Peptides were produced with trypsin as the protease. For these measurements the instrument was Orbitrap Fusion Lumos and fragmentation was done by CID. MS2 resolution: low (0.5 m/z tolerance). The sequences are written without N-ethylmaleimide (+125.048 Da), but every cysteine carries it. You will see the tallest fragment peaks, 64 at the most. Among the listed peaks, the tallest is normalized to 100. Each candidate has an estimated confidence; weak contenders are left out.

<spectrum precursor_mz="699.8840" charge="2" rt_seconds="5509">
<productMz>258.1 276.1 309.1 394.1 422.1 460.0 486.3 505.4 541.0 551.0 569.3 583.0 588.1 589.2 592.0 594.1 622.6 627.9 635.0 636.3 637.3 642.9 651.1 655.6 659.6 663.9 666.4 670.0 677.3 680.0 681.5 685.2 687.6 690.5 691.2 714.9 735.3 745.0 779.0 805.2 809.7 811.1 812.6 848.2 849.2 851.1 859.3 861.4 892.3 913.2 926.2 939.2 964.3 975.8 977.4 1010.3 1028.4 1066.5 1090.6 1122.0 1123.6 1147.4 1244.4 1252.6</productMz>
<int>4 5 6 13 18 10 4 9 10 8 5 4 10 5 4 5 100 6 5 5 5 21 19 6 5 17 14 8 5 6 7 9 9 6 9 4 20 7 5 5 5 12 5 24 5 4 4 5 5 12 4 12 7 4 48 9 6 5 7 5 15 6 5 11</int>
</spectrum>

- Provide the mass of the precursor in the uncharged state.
  By the relation M = (m/z − 1.00728) × 2, M is 1397.753 Da.

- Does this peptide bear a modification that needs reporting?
  No modification to report.

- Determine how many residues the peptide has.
  Length: 13 residues.

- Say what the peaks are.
  394.1: a5 | 422.1: b5 | 460.0: y4 | 551.0: b6 | 588.1: y5 | 589.2: y5 M+1 | 622.6: y11^2 | 651.1: y12^2 | 663.9: b7 | 735.3: y6 | 811.1: b8 | 848.2: y7 | 849.2: y7 M+1 | 939.2: b9 | 977.4: y8 | 1010.3: b10 | 1123.6: b11 | 1147.4: y10 | 1244.4: y11 | 1252.6: b12

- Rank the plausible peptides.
  PGPGIELFQAIEK, 99%

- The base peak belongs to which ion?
  m/z 622.6 is due to y11^2, that is, the last 11 residues (PGIELFQAIEK), charge 2+.

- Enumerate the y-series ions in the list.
  y4, y5, y6, y7, y8, y10, y11 and y12.

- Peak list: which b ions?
  b5, b6, b7, b8, b9, b10, b11 and b12.

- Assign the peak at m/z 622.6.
  Ion y11^2 is the peak at m/z 622.6: the last 11 residues (PGIELFQAIEK), charge 2+.